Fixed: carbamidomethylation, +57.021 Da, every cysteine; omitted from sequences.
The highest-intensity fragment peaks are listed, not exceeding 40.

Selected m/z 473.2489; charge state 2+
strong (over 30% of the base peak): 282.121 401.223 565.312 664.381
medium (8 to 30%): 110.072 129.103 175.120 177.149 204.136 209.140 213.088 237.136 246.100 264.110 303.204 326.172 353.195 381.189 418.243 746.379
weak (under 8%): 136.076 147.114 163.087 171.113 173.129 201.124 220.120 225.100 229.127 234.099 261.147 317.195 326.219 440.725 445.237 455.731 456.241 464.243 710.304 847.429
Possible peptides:
  GSHVFTAAR - confident
Elemental formula: C41H64N14O12
Theoretical neutral mass: 944.4828 Da
Bond coverage: 6 of 8
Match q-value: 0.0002
From protein: Lupus La protein homolog (Ssb, P32067)
Measured neutral mass: 944.483 Da
Residues whose order the peaks leave open: G1-S2
Annotated peaks: 565.312 = y5, 664.381 = y6, 282.121 = b3, 401.223 = y7(2+), 110.072 = imm H, 264.110 = b3-H2O, 175.120 = y1, 418.243 = y4, 209.140 = int(HV-CO), 381.189 = b4, 237.136 = int(HV), 353.195 = a4, 464.243 = precursor-H2O(2+), 317.195 = y3, 225.100 = int(SH)

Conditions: The sample was obtained from Mus musculus. Experimental condition: material: hematopoietic stem cells. The enzyme used for digestion was trypsin. Spectra were acquired on Orbitrap Fusion Lumos.